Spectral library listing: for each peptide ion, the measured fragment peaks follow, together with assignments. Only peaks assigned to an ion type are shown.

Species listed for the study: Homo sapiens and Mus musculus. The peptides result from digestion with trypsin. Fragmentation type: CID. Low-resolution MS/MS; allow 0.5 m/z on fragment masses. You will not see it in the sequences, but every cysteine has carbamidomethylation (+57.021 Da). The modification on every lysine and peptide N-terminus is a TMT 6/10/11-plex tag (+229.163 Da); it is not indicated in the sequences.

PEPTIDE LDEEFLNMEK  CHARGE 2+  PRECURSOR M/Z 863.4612
376.1 49% <y1>
458.2 100% <b2>
505.5 28% <y2>
636.3 26% <y3>
716.5 78% <b4>
750.5 61% <y4>
854.6 69% <prec-H2O 2+>
976.4 33% <b6>
1010.5 48% <y6>
1011.5 21% <y6 iso1>
1139.6 33% <y7>
1268.4 89% <y8>
1269.4 32% <y8 iso1>
1350.4 50% <b9>
1351.5 39% <b9 iso1>
1383.4 32% <y9>
1384.4 25% <y9 iso1>
Confidence: near certain, 99%

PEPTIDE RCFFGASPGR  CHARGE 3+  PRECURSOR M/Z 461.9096
175.2 15% <y1>
273.6 12% <b2 2+>
312.1 14% <y3-NH3>
329.2 24% <y3>
347.1 13% <b3 2+>
416.1 33% <y4>
420.8 17% <b4 2+>
449.3 21% <b5 2+>
455.9 40% <prec-H2O 3+>
484.8 26% <b6 2+>
487.2 20% <y5>
519.4 16% <b7-H2O 2+>
528.4 100% <b7 2+>
544.2 78% <y6>
605.4 92% <b9 2+>
676.3 40% <b3-NH3>
691.3 18% <y7>
Confidence: near certain, 99%